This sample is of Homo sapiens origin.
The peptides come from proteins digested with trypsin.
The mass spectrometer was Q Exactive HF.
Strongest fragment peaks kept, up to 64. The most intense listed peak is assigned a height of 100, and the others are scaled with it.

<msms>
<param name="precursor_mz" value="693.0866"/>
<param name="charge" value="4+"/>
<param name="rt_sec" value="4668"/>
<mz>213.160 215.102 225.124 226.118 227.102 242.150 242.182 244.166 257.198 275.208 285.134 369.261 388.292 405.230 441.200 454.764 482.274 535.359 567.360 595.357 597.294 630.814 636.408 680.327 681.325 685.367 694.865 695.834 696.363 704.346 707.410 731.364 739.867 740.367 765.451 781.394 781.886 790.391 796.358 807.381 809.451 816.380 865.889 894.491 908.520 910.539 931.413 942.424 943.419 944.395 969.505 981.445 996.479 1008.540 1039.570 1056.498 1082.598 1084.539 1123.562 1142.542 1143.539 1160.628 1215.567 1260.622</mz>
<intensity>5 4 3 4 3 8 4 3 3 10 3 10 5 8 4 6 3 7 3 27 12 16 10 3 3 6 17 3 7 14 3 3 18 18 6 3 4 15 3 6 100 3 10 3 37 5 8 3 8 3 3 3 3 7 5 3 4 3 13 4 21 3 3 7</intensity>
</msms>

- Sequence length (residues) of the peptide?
  The peptide has 23 residues.

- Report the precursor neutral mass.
  2768.317 Da, found by subtracting 1.00728 from the m/z and multiplying the difference by 4.

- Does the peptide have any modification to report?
  Yes - trioxidation on C10.

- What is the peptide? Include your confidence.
  LVRPEVDVMC[Trioxidation]TAFHDNEETFLKK
Certainty: fairly confident

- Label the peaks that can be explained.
  b7 = 809.451, b8 = 908.520, b5 = 595.357, y12^2+i = 740.367, y12^2 = 739.867, y10^2 = 630.814, y13^2 = 790.391, y11^2 = 704.346, y9 = 1123.562, y14^2 = 865.889, y5 = 636.408, y2 = 275.208, b3 = 369.261, b7^2 = 405.230, y15^2 = 931.413, y8 = 1008.540, y10 = 1260.622, y4 = 535.359, y6 = 765.451, b8^2 = 454.764, y3 = 388.292, b2 = 213.160, PEVD internal = 441.200, VD internal = 215.102, y13-NH3^2 = 781.886, PE internal = 227.102, y7 = 894.491, VRPE internal = 482.274, y11-NH3^2 = 695.834, FH internal = 285.134, a5 = 567.360, y2-H2O = 257.198

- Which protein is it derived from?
  Albumin (ALB, P02768), residues 139 to 161.

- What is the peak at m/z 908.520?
  What appears at m/z 908.520 is b8, namely the first 8 residues (LVRPEVDV), charge 1+.

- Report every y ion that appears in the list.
  y2, y3, y4, y5, y6, y7, y8, y9, y10, y11, y12, y13, y14 and y15.

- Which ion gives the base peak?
  Ion b7 is the peak at m/z 809.451: the first 7 residues (LVRPEVD), charge 1+.